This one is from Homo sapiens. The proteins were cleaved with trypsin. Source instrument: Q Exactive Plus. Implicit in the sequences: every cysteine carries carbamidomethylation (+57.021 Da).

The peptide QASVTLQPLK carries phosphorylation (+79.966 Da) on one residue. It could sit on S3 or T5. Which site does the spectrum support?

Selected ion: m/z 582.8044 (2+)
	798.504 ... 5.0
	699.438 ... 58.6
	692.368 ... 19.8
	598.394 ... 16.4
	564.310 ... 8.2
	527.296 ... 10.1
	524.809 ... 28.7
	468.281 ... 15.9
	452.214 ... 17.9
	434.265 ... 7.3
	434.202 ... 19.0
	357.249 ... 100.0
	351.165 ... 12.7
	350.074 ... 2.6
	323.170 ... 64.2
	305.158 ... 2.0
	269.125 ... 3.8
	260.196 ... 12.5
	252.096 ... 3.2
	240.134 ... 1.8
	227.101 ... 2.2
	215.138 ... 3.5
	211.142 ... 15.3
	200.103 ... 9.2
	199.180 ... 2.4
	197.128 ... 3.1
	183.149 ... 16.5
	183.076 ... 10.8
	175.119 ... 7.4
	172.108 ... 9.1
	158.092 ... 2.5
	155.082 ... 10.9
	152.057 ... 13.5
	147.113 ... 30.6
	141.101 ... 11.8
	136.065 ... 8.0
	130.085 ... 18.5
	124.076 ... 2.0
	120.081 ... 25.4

site: S3 | peptide: QAS[Phospho]VTLQPLK. Evidence: y6 at 699.438 and y7 at 798.504. Fits S3. Does not fit T5.

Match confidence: confident
Assignments:
y1-NH3 130.085
y1 147.113
a2 172.108
b2-NH3 183.076
PL-CO internal 183.149
TL-H2O internal 197.128
b2 200.103
PL internal 211.142
TL internal 215.138
y2 260.196
b3-H3PO4 269.125
b3-NH3 350.074
y3 357.249
y8-H3PO4(2+) 434.265
y4-NH3 468.281
y5 598.394
y6 699.438
y7 798.504